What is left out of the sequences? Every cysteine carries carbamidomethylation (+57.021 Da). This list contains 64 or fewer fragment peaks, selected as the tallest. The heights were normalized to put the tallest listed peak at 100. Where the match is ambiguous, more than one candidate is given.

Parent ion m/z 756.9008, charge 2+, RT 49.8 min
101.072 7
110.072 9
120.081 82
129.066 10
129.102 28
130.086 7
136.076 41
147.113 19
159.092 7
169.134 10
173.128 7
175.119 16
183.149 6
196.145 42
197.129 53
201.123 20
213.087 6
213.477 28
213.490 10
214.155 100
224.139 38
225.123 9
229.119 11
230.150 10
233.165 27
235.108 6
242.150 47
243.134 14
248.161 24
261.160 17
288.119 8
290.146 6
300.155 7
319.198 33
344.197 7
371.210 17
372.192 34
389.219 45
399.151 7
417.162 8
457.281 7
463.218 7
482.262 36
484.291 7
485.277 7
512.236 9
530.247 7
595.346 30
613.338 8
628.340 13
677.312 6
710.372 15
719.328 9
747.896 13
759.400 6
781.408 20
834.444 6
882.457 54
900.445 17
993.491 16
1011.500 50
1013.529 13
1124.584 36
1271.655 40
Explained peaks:
m/z 101.072: a1
m/z 120.081: immonium F
m/z 129.102: y1-H2O
m/z 130.086: y1-NH3
m/z 136.076: immonium Y
m/z 147.113: y1
m/z 201.123: internal DL-CO
m/z 214.155: a2
m/z 224.139: b2-H2O
m/z 225.123: b2-NH3
m/z 229.119: internal DL
m/z 230.150: y2-H2O
m/z 233.165: internal LF-CO
m/z 235.108: internal YA
m/z 242.150: b2
m/z 243.134: internal LE
m/z 248.161: y2
m/z 261.160: internal LF
m/z 288.119: internal TAD
m/z 300.155: internal ADL
m/z 319.198: y3
m/z 371.210: b3-H2O
m/z 372.192: b3-NH3
m/z 389.219: b3
m/z 417.162: internal ETAD
m/z 463.218: internal ADLY
m/z 482.262: y4
m/z 484.291: b4-H2O
m/z 485.277: b4-NH3
m/z 595.346: y5
m/z 613.338: b5-H2O
m/z 710.372: y6
m/z 747.896: p-H2O 2+
m/z 781.408: y7
m/z 882.457: y8
m/z 900.445: b8-H2O
m/z 993.491: y9-H2O
m/z 1011.500: y9
m/z 1013.529: b9-H2O
m/z 1124.584: y10
m/z 1271.655: y11
Plausible peptides:
  QLFLETADLYATK, 99%
Backbone bonds with an ion: 11 of 12; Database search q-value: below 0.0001; Protein's organism: Homo sapiens; Measured neutral mass: 1511.787 Da; Residues whose order the peaks leave open: Q1-L2

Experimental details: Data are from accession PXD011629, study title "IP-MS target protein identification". For digestion, trypsin was used. Fragmentation method: HCD.